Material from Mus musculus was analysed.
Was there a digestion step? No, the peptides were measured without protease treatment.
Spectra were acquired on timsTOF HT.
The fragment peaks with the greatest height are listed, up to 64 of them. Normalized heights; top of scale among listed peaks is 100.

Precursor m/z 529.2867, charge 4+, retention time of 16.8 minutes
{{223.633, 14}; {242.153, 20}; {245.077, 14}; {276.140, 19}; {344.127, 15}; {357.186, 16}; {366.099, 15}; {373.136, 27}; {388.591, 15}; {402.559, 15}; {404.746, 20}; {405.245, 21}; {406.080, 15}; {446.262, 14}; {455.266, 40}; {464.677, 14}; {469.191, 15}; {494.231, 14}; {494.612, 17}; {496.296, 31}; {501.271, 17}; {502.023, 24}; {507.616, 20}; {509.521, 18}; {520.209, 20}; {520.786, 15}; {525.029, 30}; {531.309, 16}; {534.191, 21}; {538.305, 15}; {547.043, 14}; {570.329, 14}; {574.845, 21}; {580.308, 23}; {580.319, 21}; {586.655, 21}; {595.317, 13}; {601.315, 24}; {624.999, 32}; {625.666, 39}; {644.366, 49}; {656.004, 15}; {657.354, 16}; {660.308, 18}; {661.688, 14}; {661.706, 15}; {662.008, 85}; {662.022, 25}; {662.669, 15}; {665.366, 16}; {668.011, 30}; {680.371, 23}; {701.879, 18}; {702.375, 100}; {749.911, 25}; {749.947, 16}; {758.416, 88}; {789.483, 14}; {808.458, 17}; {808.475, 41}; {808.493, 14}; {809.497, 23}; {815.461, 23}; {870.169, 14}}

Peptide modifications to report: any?
The answer is no.

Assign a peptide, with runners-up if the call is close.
{"LQDEIIDKSYTPSKIRHA": "high, 99%"}

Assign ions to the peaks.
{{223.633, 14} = ?; {242.153, 20} = b2; {245.077, 14} = ?; {276.140, 19} = ?; {344.127, 15} = ?; {357.186, 16} = ?; {366.099, 15} = ?; {373.136, 27} = int(QDE); {388.591, 15} = ?; {402.559, 15} = ?; {404.746, 20} = y7++; {405.245, 21} = y7++ iso1; {406.080, 15} = ?; {446.262, 14} = y8-H2O++; {455.266, 40} = y8++; {464.677, 14} = ?; {469.191, 15} = b4-NH3; {494.231, 14} = ?; {494.612, 17} = ?; {496.296, 31} = y4; {501.271, 17} = ?; {502.023, 24} = ?; {507.616, 20} = ?; {509.521, 18} = ?; {520.209, 20} = ?; {520.786, 15} = ?; {525.029, 30} = precursor-NH3++++; {531.309, 16} = ?; {534.191, 21} = ?; {538.305, 15} = ?; {547.043, 14} = ?; {570.329, 14} = ?; {574.845, 21} = ?; {580.308, 23} = ?; {580.319, 21} = y10++; {586.655, 21} = y15+++; {595.317, 13} = ?; {601.315, 24} = ?; {624.999, 32} = y16+++; {625.666, 39} = ?; {644.366, 49} = y11++; {656.004, 15} = ?; {657.354, 16} = ?; {660.308, 18} = ?; {661.688, 14} = ?; {661.706, 15} = ?; {662.008, 85} = ?; {662.022, 25} = ?; {662.669, 15} = ?; {665.366, 16} = ?; {668.011, 30} = ?; {680.371, 23} = ?; {701.879, 18} = y12++; {702.375, 100} = ?; {749.911, 25} = y13-NH3++; {749.947, 16} = ?; {758.416, 88} = y13++; {789.483, 14} = ?; {808.458, 17} = ?; {808.475, 41} = y7; {808.493, 14} = ?; {809.497, 23} = ?; {815.461, 23} = ?; {870.169, 14} = ?}